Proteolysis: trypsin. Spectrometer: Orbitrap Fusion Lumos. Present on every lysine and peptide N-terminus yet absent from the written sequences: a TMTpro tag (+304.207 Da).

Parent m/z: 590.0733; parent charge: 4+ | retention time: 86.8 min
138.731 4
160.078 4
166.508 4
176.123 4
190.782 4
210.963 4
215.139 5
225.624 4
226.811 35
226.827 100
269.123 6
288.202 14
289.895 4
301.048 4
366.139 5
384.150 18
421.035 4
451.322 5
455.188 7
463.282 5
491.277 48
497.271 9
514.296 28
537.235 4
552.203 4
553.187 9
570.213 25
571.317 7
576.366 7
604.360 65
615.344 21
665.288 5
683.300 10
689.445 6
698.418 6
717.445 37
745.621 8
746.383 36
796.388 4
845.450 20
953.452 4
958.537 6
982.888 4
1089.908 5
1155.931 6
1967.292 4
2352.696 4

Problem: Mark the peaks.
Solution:
288.20 y2 +LR
514.30 y4 +PE
615.34 y5 +T
746.38 y6 +M
845.45 y7 +V
958.54 y8 +L
491.28 b2 +GE
604.36 b3 +I
717.45 b4 +L
497.27 y4-NH3
463.28 a2
576.37 a3
689.45 a4
269.12 internal-PGN
384.15 internal-PGND
455.19 internal-PGNDA
570.21 internal-PGNDAD

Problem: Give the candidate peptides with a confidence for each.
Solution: GEILPGNDADLLVMTPELR
How sure: 99%